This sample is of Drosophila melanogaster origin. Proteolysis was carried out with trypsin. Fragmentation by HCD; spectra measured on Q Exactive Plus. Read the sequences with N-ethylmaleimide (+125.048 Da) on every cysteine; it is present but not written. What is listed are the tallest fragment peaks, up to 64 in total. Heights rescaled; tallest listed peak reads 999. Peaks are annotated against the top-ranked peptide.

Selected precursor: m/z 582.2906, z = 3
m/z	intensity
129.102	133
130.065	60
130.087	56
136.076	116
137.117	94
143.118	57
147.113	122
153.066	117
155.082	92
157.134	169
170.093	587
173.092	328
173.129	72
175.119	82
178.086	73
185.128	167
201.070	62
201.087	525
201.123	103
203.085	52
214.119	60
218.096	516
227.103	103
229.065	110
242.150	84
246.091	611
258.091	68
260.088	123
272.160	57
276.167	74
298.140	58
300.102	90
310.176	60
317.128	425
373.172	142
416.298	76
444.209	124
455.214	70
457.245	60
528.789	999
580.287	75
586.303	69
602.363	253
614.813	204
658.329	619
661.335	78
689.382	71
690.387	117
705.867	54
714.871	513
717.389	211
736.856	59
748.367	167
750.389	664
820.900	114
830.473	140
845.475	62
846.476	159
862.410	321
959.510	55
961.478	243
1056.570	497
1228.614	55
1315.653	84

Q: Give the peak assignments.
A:
mz,ion
129.10,y1-18
130.09,y1-17
147.11,y1
157.13,AL-28 internal
173.13,LS-28 internal
185.13,AL internal
201.12,LS internal
203.09,MA internal
218.10,a2
227.10,PE internal
229.07,b2-17
246.09,b2
260.09,SGD internal
272.16,ALS internal
300.10,b3-17
317.13,b3
373.17,LSGD internal
416.30,y3
455.21,DPEL internal
528.79,y9^2+
586.30,y10^2+
602.36,y5
614.81,y11^2+
658.33,y12^2+
705.87,y13-18^2+
714.87,y13^2+
717.39,y6
750.39,y14^2+
830.47,y7
959.51,y8
1056.57,y9
1228.61,y11
1315.65,y12

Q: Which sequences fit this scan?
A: NMALSGDPELDGEIRK [0.99]

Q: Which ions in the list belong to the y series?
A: y1, y3, y5, y6, y7, y8, y9, y10, y11, y12, y13 and y14.